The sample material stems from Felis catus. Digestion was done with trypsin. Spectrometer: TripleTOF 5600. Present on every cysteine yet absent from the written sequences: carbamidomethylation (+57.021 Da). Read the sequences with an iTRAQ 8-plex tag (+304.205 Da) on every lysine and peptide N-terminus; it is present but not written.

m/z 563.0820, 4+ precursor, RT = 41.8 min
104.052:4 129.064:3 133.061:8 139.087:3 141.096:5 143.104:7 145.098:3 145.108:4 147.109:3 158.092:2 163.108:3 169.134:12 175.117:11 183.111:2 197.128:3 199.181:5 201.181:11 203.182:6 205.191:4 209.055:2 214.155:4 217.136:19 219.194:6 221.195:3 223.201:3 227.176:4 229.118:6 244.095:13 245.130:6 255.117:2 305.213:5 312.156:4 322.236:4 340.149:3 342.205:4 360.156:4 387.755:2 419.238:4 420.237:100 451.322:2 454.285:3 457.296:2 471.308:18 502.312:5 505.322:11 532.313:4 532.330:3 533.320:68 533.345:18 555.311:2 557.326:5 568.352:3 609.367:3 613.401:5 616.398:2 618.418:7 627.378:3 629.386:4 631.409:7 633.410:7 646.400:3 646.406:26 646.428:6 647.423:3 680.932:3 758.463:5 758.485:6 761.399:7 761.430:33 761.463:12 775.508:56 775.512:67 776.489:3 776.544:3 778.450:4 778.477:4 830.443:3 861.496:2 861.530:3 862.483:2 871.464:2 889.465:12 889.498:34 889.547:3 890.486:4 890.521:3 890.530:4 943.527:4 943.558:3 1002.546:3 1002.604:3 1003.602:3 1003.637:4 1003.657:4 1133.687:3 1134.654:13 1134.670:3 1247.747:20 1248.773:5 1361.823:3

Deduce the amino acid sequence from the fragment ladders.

Precursor: m/z 563.0820; charge: 4+; neutral mass: 2248.299 Da.

y ions, from the C-terminus, starting at water plus a proton (19.018):
y1 175.117: +156.099 = R
y 775.508: +600.391 = a gap (residues unknown)
y 890.530: +115.022 = D
y 1134.654: +244.124 = a gap that may be F + P, or L/I + M (this step gives no order)
y 1247.747: +113.093 = L/I
From: last y ion; to: whole peptide (MH+); difference: 1001.56 = a gap (residues unknown)

The b ions, taken from the N-terminus, build up from a proton (1.007):
b1 420.237: +419.230 = D with the terminal +304.21
b2 533.320: +113.083 = L/I
b3 646.406: +113.086 = L/I
b4 761.430: +115.024 = D
b5 889.498: +128.068 = Q

From b 889.498, y 1247.747 and the neutral mass: 113.07 = L/I

From these steps alone: DLLDQLL<244.124>D<600.391>R. L stands for leucine or isoleucine, which have the same mass.

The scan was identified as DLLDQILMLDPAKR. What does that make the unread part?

244.124: ML, 244.125 by calculation
600.391: PAK[iTRAQ8plex], 600.390 by calculation
The peptide's calculated mass is 2248.307 Da.

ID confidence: almost certain, 99%
Fragment ions:
- b1, 420.237
- b2, 533.320
- y4, 775.508
- b5, 889.498
- b4, 761.430
- b3, 646.406
- y8, 1247.747
- internal LM-28, 217.136
- y7, 1134.654
- y1, 175.117
- a2, 505.322
- a3, 618.418
- internal LM, 245.130
- internal LD, 229.118
- y4-17, 758.485
- internal LL-28, 199.181
- y6^2, 502.312
- intact tag, 305.213
- internal LL, 227.176
- y6, 1003.637
- Imm-M, 104.052
- internal MLD, 360.156
- y5, 890.530
- y9^3, 454.285
- a5, 861.496
- y1-17, 158.092